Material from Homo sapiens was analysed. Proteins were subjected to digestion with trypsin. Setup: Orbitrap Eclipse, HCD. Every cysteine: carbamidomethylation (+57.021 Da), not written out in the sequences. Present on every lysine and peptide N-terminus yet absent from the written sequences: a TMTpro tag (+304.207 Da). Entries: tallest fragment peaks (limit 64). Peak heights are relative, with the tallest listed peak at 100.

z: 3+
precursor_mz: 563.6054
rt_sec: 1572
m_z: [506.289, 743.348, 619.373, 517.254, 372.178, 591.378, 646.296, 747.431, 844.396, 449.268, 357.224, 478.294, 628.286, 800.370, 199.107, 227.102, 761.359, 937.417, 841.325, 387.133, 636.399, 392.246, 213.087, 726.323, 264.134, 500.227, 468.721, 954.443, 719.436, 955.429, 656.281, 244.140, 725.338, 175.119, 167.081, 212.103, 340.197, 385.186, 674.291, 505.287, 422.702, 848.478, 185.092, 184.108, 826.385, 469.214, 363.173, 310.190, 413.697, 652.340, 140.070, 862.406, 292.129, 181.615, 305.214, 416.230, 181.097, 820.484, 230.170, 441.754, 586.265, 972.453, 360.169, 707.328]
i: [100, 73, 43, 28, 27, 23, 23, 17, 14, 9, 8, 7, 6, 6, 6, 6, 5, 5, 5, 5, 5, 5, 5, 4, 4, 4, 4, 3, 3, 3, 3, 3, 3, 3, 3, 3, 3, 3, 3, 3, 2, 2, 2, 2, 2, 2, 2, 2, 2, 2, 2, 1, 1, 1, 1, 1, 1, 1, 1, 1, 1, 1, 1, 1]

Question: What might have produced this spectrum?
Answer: SGGLQTPECLS(+79.97)R
Match probability: 0.99

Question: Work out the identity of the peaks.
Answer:
175.12 y1 +R
841.33 y6
392.25 b1 +S
449.27 b2 +G
506.29 b3 +G
619.37 b4 +L
747.43 b5 +Q
848.48 b6 +T
244.14 y2-H3PO4
357.22 y3-H3PO4
517.25 y4-H3PO4
646.30 y5-H3PO4
743.35 y6-H3PO4
372.18 y6-H3PO4²⁺
844.40 y7-H3PO4
422.70 y7-H3PO4²⁺
972.45 y8-H3PO4
478.29 a3
591.38 a4
719.44 a5
820.48 a6
181.10 internal TP-H2O
199.11 internal TP
227.10 internal PE
387.13 internal PEC
305.21 whole tag

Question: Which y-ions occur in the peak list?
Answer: y1 and y6.

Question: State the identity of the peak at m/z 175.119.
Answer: Ion: y1. m/z: 175.119. Corresponds to the last residue (R), charge 1+.

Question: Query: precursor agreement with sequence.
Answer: Referenced to the computed m/z of 563.6048, the error is +1.1 ppm.